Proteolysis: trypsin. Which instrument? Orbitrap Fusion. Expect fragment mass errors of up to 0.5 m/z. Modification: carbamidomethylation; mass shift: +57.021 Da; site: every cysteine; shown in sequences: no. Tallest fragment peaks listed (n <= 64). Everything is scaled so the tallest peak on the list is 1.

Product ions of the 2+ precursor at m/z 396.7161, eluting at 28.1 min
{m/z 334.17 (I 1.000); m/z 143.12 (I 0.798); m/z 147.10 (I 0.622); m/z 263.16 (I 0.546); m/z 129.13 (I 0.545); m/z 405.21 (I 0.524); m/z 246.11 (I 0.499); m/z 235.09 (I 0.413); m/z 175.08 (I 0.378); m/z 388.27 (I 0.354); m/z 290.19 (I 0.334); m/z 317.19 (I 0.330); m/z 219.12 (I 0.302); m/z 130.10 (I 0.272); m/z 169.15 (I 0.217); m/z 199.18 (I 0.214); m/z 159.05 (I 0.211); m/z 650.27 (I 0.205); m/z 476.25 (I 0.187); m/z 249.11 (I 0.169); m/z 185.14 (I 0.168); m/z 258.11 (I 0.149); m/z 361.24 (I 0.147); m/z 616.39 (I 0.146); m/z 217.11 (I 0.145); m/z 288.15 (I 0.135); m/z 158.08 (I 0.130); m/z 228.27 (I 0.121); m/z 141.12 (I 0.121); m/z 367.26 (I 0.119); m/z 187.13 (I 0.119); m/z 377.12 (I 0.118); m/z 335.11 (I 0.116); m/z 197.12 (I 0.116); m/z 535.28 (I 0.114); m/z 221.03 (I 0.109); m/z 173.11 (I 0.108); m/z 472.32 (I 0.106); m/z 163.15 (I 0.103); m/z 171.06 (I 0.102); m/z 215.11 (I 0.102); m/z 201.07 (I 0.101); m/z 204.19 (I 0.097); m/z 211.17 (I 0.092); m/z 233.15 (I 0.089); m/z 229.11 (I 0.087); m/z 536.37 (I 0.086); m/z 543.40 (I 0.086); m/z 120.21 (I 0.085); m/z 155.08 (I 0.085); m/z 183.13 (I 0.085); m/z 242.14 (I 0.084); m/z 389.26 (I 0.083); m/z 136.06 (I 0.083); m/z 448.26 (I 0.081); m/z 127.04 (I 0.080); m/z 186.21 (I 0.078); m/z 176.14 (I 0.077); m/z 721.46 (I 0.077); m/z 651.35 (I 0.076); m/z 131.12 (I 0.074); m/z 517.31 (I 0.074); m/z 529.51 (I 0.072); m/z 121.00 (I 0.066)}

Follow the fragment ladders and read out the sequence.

The 2+ precursor at m/z 396.7161 corresponds to a neutral mass of 791.418 Da.

y series, C-terminal end first, starting from the mass of water plus a proton (19.018):
y1 147.10: +128.08 = K/Q
y2 246.11: +99.01 = V
y3 317.19: +71.08 = A
y4 388.27: +71.08 = A
y5 535.28: +147.01 = F
y6 650.27: +114.99 = D
y7 721.46: +71.19 = A
Difference between MH+ and the last y ion: 70.96 = A

Start at 1.007 (a proton) and follow the b series from the N-terminus:
b2 143.12: +142.11 = possibly A + A
b3 258.11: +114.99 = D
b4 405.21: +147.10 = F
b5 476.25: +71.04 = A
Remainder from the last b ion to MH+ minus water: 298.16 = a gap that this step does not resolve

Assigned peptide AADFAAVK, theoretical mass 791.418 Da. The steps do not tell K from Q, so the letters chosen there are not shown by the ladders.

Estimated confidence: 0.99
Assignments: 120.21 is immonium F; 129.13 is y1-H2O; 143.12 is b2; 147.10 is y1; 246.11 is y2; 258.11 is b3; 317.19 is y3; 361.24 is y7(2+); 388.27 is y4; 389.26 is y4 iso1; 405.21 is b4; 476.25 is b5; 517.31 is y5-H2O; 535.28 is y5; 650.27 is y6; 651.35 is y6 iso1; 721.46 is y7